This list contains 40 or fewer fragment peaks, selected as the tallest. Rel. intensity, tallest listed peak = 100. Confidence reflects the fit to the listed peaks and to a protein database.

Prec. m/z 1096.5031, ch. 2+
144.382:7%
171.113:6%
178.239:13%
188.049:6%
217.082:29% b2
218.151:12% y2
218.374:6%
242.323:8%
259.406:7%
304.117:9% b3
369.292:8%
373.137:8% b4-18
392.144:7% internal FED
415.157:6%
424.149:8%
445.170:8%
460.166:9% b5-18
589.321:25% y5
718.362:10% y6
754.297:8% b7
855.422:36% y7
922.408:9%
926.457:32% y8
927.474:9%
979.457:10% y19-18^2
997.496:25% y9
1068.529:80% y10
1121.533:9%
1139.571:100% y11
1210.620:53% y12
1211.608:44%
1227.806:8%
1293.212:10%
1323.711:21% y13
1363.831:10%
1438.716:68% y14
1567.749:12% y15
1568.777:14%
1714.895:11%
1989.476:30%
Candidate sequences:
#1 SESSSFEDLAAAAAHEIEEAK (99%)
Molecular formula: C92H142N24O38
Calculated mass: 2190.9917 Da
Matched intensity: 70%
Source protein: peptidylprolyl isomerase (LOC113494717, A0A7E5VKY5)
Protein's organism: Trichoplusia ni
Observed mass: 2190.992 Da
Order not fixed by the main ion series: S1-E2, S4-F6, I17-E19, A20-K21

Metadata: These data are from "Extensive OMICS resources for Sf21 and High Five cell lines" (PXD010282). The study's record names Spodoptera frugiperda and Trichoplusia ni. The sample: strain: High Five; material: cells; extract: tryptic peptides, high pH reversed-phase prefractionated; method: MaxQuant Andromeda peak list, HCD FTMS. The proteins underwent trypsin digestion. Where isotope peaks gave a fragment's charge, it was converted to its singly charged m/z.